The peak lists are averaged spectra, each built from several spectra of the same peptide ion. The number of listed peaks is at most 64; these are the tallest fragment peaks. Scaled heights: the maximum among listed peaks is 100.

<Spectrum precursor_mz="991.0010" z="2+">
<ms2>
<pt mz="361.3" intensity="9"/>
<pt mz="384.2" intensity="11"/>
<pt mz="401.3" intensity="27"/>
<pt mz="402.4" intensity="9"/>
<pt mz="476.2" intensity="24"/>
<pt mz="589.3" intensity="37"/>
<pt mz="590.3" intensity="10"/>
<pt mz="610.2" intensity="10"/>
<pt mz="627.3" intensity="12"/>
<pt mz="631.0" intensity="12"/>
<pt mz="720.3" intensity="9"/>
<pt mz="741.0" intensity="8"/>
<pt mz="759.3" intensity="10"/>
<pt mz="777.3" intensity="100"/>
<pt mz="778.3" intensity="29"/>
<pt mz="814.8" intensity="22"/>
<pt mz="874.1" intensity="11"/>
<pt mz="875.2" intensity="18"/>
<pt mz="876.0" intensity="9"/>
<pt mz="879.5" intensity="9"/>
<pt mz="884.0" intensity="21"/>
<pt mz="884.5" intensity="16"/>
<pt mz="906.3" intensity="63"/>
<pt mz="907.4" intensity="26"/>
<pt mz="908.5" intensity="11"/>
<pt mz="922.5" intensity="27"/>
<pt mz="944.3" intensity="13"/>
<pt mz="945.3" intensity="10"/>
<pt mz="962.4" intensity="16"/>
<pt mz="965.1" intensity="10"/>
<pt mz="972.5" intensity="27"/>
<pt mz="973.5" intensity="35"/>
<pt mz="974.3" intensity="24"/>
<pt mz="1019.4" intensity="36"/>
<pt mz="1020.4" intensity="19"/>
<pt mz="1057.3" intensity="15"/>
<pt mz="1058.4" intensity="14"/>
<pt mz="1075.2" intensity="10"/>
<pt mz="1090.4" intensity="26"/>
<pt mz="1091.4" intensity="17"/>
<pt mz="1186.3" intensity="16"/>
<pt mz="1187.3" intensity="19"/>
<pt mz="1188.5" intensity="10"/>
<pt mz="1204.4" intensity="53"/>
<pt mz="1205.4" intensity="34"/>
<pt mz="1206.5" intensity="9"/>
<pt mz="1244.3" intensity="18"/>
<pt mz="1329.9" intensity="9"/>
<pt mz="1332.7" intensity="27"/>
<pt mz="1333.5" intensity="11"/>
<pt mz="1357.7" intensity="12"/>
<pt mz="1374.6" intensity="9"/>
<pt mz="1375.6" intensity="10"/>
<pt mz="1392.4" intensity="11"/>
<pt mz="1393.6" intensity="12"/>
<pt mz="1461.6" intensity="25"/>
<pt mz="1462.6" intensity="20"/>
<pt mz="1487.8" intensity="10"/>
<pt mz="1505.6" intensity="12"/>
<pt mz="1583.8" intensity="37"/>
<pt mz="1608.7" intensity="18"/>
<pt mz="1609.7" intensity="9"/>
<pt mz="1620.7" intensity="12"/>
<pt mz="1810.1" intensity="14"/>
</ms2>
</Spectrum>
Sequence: TLSAFEQNALEGMLDTLK
Match probability: 99%
PTMs: none
Chemical formula: C86H141N21O30S
Calculated monoisotopic mass: 1979.9874 Da
Matched intensity: 53%
Backbone bonds with an ion: 11 of 17
Protein: Malate dehydrogenase (mdh, P61889)
Stretches of unproven order: T1-L2, S3-A4, Q7-N8, E11-G12, T16-K18
Identified fragments: y(4) 476.2, y(5) 589.3, y(6) 720.3, y(8) 906.3, y(9) 1019.4, y(10) 1090.4, y(12) 1332.7, y(13) 1461.6, y(14) 1608.7, y(16)++ 884.0, b(9) 962.4, b(13) 1392.4, b(14) 1505.6, b(15) 1620.7, b(9)-H2O 944.3, b(13)-H2O 1374.6, b(13)-NH3 1375.6, b(7)-H2O or y(7)-H2O 759.3, y(7) or b(7) 777.3, y(11) or b(11) 1204.4, y(5) M+1 590.3, y(8) M+1 907.4, y(9) M+1 1020.4, y(10) M+1 1091.4, y(12) M+1 1333.5, b(13) M+1 1393.6, y(13) M+1 1462.6, y(14) M+1 1609.7

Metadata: The sample comes from Escherichia coli. Dissociation method: CID. MS2 resolution: low (0.5 m/z tolerance).